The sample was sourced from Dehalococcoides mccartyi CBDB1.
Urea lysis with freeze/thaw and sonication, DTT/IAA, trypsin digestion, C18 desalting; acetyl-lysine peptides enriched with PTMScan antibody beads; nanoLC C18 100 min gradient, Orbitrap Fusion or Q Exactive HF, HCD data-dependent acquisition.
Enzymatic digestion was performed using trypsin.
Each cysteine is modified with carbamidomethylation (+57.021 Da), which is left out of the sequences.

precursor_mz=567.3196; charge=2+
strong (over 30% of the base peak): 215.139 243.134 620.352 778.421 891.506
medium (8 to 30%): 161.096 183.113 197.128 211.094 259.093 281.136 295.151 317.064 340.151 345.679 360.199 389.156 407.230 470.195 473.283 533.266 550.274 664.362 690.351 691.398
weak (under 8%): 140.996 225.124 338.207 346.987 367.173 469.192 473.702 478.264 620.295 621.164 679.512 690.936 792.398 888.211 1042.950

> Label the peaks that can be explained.
360.20: y3 +NAR, 473.28: y4 +L, 620.35: y5 +F, 778.42: y7 +SA, 891.51: y8 +I, 243.13: b2 +EI, 225.12: b2-H2O, 338.21: b3-H2O, 215.14: a2

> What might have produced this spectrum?
EIISAFLNAR, confident, 99%

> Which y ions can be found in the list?
y3, y4, y5, y7 and y8.

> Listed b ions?
b2.

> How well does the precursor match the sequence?
That is an error of +0.5 ppm, since the calculated m/z is 567.3193.